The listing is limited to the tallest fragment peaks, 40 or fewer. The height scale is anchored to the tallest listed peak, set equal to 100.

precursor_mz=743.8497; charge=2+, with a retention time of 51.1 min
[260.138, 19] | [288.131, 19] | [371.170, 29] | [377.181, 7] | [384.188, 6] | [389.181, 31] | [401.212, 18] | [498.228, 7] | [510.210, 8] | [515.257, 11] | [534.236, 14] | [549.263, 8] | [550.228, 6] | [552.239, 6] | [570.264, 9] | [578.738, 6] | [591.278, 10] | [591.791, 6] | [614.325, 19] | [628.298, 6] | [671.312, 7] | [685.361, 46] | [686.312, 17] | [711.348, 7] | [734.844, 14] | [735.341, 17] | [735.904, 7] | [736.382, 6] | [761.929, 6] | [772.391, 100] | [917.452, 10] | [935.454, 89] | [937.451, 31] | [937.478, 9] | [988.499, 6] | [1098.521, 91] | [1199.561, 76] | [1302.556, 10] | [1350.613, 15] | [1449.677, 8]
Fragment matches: 260.138 [a2], 288.131 [b2], 371.170 [b3-H2O], 384.188 [y3-NH3], 389.181 [b3], 401.212 [y3], 498.228 [y4-NH3], 515.257 [y4], 534.236 [b4-H2O], 552.239 [b4], 591.278 [y10-H2O++], 614.325 [y5], 685.361 [y6], 734.844 [precursor-H2O++], 735.341 [precursor-NH3++], 772.391 [y7], 917.452 [y8-H2O], 935.454 [y8], 1098.521 [y9], 1199.561 [y10]
Rank 1: TWTYYSAVNPER
Estimated confidence: 99%
Formula: C68H95N17O21 | Precursor mass error: -2.7 ppm | Share of listed intensity explained: 77% | Neutral mass: 1485.685 Da | Residues whose order the peaks leave open: T1-W2, P10-R12

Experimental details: Enzymatic digestion was performed using trypsin. The experiment used timsTOF Pro as its mass spectrometer.